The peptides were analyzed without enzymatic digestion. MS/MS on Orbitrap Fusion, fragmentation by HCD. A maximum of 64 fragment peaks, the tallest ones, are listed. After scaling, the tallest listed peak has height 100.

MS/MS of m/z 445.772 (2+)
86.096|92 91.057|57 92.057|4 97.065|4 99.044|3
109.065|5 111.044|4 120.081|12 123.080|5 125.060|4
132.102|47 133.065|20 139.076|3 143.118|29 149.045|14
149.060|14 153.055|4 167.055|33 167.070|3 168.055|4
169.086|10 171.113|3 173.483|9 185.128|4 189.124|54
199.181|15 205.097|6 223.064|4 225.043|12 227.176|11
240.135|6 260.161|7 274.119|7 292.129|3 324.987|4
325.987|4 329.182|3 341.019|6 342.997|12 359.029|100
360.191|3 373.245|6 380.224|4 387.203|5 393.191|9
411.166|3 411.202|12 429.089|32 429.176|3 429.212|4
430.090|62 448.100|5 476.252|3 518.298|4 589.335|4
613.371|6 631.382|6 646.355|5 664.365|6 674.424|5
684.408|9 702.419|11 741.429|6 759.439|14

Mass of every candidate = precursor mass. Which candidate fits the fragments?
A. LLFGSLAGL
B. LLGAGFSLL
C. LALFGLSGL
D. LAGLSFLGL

Best fit: A
The counts of b and y ions that match are 10 for A, 5 for B, 5 for C and 6 for D.

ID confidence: high
Lower-ranked matches: GLSFILAGL: very low
Marked peaks (top candidate):
| m/z | ion |
|---|---|
| 86.096 | imm. L/I |
| 120.081 | imm. F |
| 132.102 | y1 |
| 171.113 | y2-H2O |
| 189.124 | y2 |
| 199.181 | a2 |
| 227.176 | b2 |
| 260.161 | y3 |
| 274.119 | FGS-H2O internal |
| 292.129 | FGS internal |
| 329.182 | GSLA internal |
| 373.245 | y4 |
| 518.298 | b5 |
| 613.371 | b6-H2O |
| 631.382 | b6 |
| 646.355 | y7-H2O |
| 664.365 | y7 |
| 674.424 | a7 |
| 684.408 | b7-H2O |
| 702.419 | b7 |
| 741.429 | b8-H2O |
| 759.439 | b8 |